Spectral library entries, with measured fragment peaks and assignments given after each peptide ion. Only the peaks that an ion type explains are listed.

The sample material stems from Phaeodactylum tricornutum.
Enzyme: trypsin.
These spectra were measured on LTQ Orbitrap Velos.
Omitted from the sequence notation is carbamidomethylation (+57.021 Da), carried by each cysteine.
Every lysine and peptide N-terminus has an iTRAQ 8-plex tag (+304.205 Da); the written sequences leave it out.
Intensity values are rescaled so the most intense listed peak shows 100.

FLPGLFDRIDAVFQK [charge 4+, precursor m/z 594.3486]
{101.071, 8} = immonium Q
{276.134, 10} = internal-FQ
{290.190, 7} = y2++
{305.210, 10} = intact tag
{355.211, 7} = y3-NH3++
{363.724, 14} = y3++
{419.199, 8} = internal-FDR
{451.315, 74} = y1
{452.279, 42} = b1
{537.367, 5} = a2
{561.364, 6} = y2-H2O
{562.347, 30} = y2-NH3
{565.362, 37} = b2
{579.374, 30} = y2
{719.433, 8} = b4
{726.443, 19} = y3
{739.918, 34} = b10++
{771.930, 8} = y10++
{775.436, 79} = b11++
{824.971, 100} = b12++
{856.983, 8} = y12++
{898.506, 20} = b13++
{905.510, 17} = y13++
Estimated confidence: secure

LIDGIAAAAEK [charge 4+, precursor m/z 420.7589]
{102.055, 14} = immonium E
{143.081, 27} = internal-AA
{173.092, 8} = internal-AE-CO
{201.087, 11} = internal-AE
{214.119, 13} = internal-AAA
{229.118, 7} = internal-ID
{281.677, 9} = y2-H2O++
{286.140, 16} = internal-IDG
{290.683, 5} = y2++
{305.209, 23} = intact tag
{326.201, 7} = y3++
{357.177, 10} = internal-DGIA
{390.298, 6} = a1
{418.293, 100} = b1
{451.315, 83} = y1
{531.376, 13} = b2
{562.347, 17} = y2-H2O
{580.357, 46} = y2
{646.405, 8} = b3
{651.394, 37} = y3
{703.426, 59} = b4
{722.431, 21} = y4
{793.468, 12} = y5
{816.511, 23} = b5
{864.506, 11} = y6
{887.546, 13} = b6
Estimated confidence: secure

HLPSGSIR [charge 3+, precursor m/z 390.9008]
{110.071, 37} = immonium H
{157.097, 6} = internal-PS-CO
{158.092, 2} = y1-NH3
{175.119, 10} = y1
{185.092, 3} = internal-PS
{221.638, 53} = b1++
{242.113, 2} = internal-PSG
{271.176, 2} = y2-NH3
{278.179, 2} = b2++
{308.674, 26} = y6++
{329.145, 4} = internal-PSGS
{375.234, 2} = y3
{414.273, 22} = a1
{432.256, 12} = y4
{442.268, 64} = b1
{502.260, 2} = y5-NH3
{519.288, 44} = y5
{527.358, 3} = a2
{555.352, 5} = b2
{598.330, 6} = y6-H2O
{599.317, 6} = y6-NH3
{616.341, 100} = y6
{729.425, 5} = y7
Estimated confidence: secure

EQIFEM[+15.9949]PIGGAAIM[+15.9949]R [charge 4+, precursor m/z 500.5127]
{101.071, 19} = immonium Q
{102.055, 14} = immonium E
{175.118, 12} = y1
{277.085, 13} = internal-EM[+15.9949]
{277.118, 9} = internal-FE
{305.210, 27} = intact tag
{322.157, 8} = y2
{424.153, 31} = internal-FEM[+15.9949]
{434.252, 81} = b1
{435.242, 11} = y3
{506.271, 13} = y4
{524.769, 8} = y10++
{562.308, 71} = b2
{627.357, 58} = y7-CH4SO
{675.390, 25} = b3
{691.355, 100} = y7
{837.492, 25} = y9-CH4SO
{901.494, 43} = y9
{1098.536, 9} = b6
Estimated confidence: secure

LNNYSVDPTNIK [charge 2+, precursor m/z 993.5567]
{136.076, 17} = immonium Y
{295.140, 16} = internal-PTN-H2O
{305.210, 44} = intact tag
{313.150, 30} = internal-PTN
{390.299, 20} = a1
{418.294, 100} = b1
{426.235, 14} = internal-PTNI
{451.315, 83} = y1
{504.346, 10} = a2
{532.336, 51} = b2
{564.400, 19} = y2
{618.385, 11} = a3
{646.379, 71} = b3
{678.442, 12} = y3
{781.448, 30} = a4
{809.443, 39} = b4
{876.543, 74} = y5
{878.460, 21} = b5-H2O
{896.475, 40} = b5
{991.565, 14} = y6
{995.544, 18} = b6
{1093.550, 27} = b7-NH3
{1110.571, 89} = b7
Estimated confidence: secure